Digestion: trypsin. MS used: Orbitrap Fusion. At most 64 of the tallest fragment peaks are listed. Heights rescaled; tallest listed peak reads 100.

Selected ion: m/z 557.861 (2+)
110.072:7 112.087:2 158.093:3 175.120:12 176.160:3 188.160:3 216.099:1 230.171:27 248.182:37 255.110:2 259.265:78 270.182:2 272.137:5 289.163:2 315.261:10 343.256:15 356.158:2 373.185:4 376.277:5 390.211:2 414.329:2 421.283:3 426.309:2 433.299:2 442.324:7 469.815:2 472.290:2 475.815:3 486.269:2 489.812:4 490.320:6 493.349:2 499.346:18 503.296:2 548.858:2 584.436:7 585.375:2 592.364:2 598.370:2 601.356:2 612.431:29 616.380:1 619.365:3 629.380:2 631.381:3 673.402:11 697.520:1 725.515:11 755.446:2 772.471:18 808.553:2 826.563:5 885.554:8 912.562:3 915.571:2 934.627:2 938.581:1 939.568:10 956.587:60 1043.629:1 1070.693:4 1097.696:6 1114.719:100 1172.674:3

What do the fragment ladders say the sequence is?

The neutral mass of the precursor (m/z 557.861, 2+) is 1113.707 Da.

Start at 19.018 (water plus a proton) and follow the y series from the C-terminus:
y1 175.120: +156.102 = R
y2 289.163: +114.043 = N
y3 390.211: +101.048 = T
y4 503.296: +113.085 = L/I
y5 616.380: +113.084 = L/I
y6 673.402: +57.022 = G
y7 772.471: +99.069 = V
From the final y ion to the whole peptide (MH+): 342.24 = L/I with the terminal +229.16

b fragments, read from the N-terminus, starting with one proton (1.007):
b1 343.256: +342.249 = L/I with the terminal +229.16
b2 442.324: +99.068 = V
b3 499.346: +57.022 = G
b4 612.431: +113.085 = L/I
b5 725.515: +113.084 = L/I
b6 826.563: +101.048 = T
Delta (MH+ - H2O - last b): 270.14 = a gap consistent with N + R

The matched peptide reads (tmt)-LVGIITNR and has a calculated mass of 1113.707 Da. Telling L from I takes more than these masses.

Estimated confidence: 0.99
Fragment matches: 112.087 [Imm-R-NH3], 158.093 [y1-NH3], 175.120 [y1], 230.171 [tag ion], 270.182 [VGI internal], 272.137 [y2-NH3], 289.163 [y2], 315.261 [a1], 343.256 [b1], 373.185 [y3-NH3], 390.211 [y3], 414.329 [a2], 442.324 [b2], 486.269 [y4-NH3], 499.346 [b3], 503.296 [y4], 548.858 [parent-H2O++], 584.436 [a4], 598.370 [y5-H2O], 612.431 [b4], 616.380 [y5], 673.402 [y6], 697.520 [a5], 725.515 [b5], 755.446 [y7-NH3], 772.471 [y7], 808.553 [b6-H2O], 826.563 [b6], 1114.719 [parent]